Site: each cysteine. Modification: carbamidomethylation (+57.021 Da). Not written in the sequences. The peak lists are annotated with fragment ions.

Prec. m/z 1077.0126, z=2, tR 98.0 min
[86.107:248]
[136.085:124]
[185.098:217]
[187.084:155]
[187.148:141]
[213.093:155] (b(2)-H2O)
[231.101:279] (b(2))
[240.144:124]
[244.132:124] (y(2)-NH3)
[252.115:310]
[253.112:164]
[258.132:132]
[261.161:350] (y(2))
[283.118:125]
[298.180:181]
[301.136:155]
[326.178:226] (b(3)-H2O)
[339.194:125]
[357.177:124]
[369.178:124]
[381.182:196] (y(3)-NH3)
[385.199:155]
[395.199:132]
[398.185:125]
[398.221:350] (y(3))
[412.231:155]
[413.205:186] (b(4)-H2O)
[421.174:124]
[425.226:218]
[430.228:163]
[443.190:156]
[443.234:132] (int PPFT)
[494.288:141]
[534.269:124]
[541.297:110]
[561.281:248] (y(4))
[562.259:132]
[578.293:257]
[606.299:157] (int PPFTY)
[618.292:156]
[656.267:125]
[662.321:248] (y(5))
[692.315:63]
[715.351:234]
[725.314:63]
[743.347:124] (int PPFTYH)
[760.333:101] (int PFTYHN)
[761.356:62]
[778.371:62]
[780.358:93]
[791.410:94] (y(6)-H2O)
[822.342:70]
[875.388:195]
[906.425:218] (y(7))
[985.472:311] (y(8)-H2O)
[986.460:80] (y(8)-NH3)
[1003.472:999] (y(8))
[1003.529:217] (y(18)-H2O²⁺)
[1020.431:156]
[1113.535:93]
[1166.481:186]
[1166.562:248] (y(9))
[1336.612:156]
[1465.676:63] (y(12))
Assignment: ETISVGTEGIYPPFTYHNK
Certainty: 0.99
Error: -17.2 ppm | Explained intensity: 45% | Bond coverage: 9 of 18 | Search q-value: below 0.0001

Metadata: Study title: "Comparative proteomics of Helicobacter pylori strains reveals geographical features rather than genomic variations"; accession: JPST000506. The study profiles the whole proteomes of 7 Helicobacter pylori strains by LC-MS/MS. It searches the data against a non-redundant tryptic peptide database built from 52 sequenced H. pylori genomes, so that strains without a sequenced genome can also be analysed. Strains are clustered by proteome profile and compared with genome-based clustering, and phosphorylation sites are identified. Experimental condition: organism: Helicobacter pylori. enzyme=trypsin.